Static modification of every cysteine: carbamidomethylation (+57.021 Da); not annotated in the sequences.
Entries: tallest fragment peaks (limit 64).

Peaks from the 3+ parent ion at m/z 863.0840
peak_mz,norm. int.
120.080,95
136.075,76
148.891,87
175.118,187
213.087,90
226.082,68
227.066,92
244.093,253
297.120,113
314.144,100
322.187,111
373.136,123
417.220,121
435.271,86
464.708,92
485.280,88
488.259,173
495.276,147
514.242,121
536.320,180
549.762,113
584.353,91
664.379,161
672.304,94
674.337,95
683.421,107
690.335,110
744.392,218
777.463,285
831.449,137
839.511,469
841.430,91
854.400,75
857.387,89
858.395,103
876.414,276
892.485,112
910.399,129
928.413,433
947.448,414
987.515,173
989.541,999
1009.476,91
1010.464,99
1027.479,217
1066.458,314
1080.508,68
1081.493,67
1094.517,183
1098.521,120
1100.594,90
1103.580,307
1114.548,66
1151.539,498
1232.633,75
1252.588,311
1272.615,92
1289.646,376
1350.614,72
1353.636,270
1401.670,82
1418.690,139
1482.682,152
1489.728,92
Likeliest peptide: QGQLGGGSDGAVAAEGENPDLQTLFR
Chance of being right: 99%
Modified residues: none; Molecular formula: C108H171N33O41; Calculated mass: 2586.2310 Da; Precursor mass error: -0.3 ppm; Cleavages seen: 16 of 25; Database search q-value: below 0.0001; Taxon: Pisum sativum; Observed mass: 2586.230 Da; Residues whose order the peaks leave open: Q1-Q3, L4-A11
Ion assignments:
120.080	imm(F)
175.118	y1
213.087	internal-PD
226.082	internal-EN-H2O
244.093	internal-EN
297.120	b3-NH3
314.144	b3
322.187	y2
435.271	y3
495.276	y8^2
536.320	y4
664.379	y5
777.463	y6
892.485	y7
910.399	b11-H2O
928.413	b11
989.541	y8
1009.476	b12-H2O
1010.464	b12-NH3
1027.479	b12
1080.508	b13-H2O
1081.493	b13-NH3
1098.521	b13
1103.580	y9
1151.539	b14-H2O
1232.633	y10
1272.615	y11-NH3
1289.646	y11
1401.670	y12-NH3
1418.690	y12
1489.728	y13

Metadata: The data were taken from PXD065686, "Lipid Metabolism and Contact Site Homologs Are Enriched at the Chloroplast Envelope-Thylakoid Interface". Taxon: Lathyrus oleraceus. The digestion used trypsin. Run on Orbitrap Eclipse.